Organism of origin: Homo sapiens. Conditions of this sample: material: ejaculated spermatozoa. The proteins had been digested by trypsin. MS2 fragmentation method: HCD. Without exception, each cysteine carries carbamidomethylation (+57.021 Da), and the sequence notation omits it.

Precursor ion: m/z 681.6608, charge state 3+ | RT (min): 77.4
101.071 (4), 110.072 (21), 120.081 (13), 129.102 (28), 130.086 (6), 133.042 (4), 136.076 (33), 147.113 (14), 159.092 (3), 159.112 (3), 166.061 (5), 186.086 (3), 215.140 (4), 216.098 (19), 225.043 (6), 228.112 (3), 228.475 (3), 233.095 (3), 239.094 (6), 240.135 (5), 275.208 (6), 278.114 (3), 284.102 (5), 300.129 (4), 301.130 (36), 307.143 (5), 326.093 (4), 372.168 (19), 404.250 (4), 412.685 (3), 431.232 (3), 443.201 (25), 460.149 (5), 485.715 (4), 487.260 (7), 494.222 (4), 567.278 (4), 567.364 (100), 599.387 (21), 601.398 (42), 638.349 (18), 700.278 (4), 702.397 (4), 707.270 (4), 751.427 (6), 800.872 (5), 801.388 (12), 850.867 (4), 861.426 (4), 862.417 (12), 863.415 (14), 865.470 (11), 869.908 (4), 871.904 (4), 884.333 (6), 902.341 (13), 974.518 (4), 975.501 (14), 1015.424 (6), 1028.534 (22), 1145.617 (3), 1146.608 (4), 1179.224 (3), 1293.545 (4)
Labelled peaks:
110.072 imm. H
120.081 imm. F
129.102 y1-H2O+
130.086 y1-NH3+
133.042 imm. C(cam)
136.076 imm. Y
147.113 y1+
240.135 int. AAP
275.208 y2+
278.114 int. YN
301.130 b2+
372.168 b3+
404.250 y3+
443.201 b4+
460.149 int. PCN[+0.9840]S
638.349 y5+
700.278 b6+
751.427 y6+
800.872 y13++
863.415 y15-NH3++
865.470 y7+
871.904 y15++
884.333 b8-H2O+
902.341 b8+
1015.424 b9+
1028.534 y8+
Putative IDs:
1. YHAAPCN[+0.9840]SIYNISFEKK: 99%
PTMs: deamidation on N7
Elemental formula: C92H135N23O28S
Calculated monoisotopic mass: 2041.9568 Da
Intensity explained: 49%
Cleavages seen: 12 of 16
From protein: Zona pellucida-binding protein 1 (ZPBP, Q9BS86)
Neutral mass: 2041.961 Da
Stretches of unproven order: Y1-H2, P5-C6, N7-S8, S13-F14